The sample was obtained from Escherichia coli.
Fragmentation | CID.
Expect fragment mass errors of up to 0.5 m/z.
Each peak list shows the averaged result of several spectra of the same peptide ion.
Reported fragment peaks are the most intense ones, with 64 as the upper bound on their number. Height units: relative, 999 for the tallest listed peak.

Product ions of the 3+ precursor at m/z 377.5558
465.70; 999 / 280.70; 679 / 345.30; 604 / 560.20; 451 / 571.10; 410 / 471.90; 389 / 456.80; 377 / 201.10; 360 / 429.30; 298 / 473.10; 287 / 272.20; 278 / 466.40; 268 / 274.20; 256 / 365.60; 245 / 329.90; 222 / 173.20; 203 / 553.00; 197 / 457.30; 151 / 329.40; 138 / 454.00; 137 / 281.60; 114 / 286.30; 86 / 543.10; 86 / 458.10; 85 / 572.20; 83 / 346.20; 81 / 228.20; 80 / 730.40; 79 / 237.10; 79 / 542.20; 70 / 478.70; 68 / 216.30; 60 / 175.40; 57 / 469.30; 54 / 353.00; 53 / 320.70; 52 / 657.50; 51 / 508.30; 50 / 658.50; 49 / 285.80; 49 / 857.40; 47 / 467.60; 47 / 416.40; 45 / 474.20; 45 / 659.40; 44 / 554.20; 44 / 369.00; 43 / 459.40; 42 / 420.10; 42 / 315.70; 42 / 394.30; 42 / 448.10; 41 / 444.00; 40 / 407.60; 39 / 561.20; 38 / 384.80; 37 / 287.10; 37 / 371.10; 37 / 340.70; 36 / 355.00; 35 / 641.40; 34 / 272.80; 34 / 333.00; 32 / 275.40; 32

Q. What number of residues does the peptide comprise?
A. It contains 11 residues.

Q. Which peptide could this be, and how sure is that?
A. TVVTAVSQAVR, 99%

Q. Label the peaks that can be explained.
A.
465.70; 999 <y9(2+)> / 280.70; 679 <y5(2+)> / 345.30; 604 <y3> / 560.20; 451 <y5> / 571.10; 410 <b6> / 471.90; 389 <none> / 456.80; 377 <y9-H2O(2+)> / 201.10; 360 <b2> / 429.30; 298 <b9(2+)> / 473.10; 287 <none> / 272.20; 278 <none> / 466.40; 268 <none> / 274.20; 256 <y2> / 365.60; 245 <y7(2+)> / 329.90; 222 <b7(2+) or y6(2+)> / 173.20; 203 <y3(2+) or a2> / 553.00; 197 <none> / 457.30; 151 <none> / 329.40; 138 <none> / 454.00; 137 <none> / 281.60; 114 <none> / 286.30; 86 <b6(2+)> / 543.10; 86 <none> / 458.10; 85 <none> / 572.20; 83 <b6 iso1> / 346.20; 81 <none> / 228.20; 80 <none> / 730.40; 79 <y7> / 237.10; 79 <none> / 542.20; 70 <none> / 478.70; 68 <none> / 216.30; 60 <none> / 175.40; 57 <none> / 469.30; 54 <none> / 353.00; 53 <none> / 320.70; 52 <none> / 657.50; 51 <none> / 508.30; 50 <none> / 658.50; 49 <none> / 285.80; 49 <none> / 857.40; 47 <b9> / 467.60; 47 <none> / 416.40; 45 <none> / 474.20; 45 <none> / 659.40; 44 <none> / 554.20; 44 <none> / 369.00; 43 <none> / 459.40; 42 <none> / 420.10; 42 <none> / 315.70; 42 <none> / 394.30; 42 <none> / 448.10; 41 <none> / 444.00; 40 <none> / 407.60; 39 <none> / 561.20; 38 <y5 iso1> / 384.80; 37 <none> / 287.10; 37 <none> / 371.10; 37 <none> / 340.70; 36 <none> / 355.00; 35 <none> / 641.40; 34 <none> / 272.80; 34 <none> / 333.00; 32 <none> / 275.40; 32 <none>

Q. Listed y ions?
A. y2, y3, y5, y7 and y9.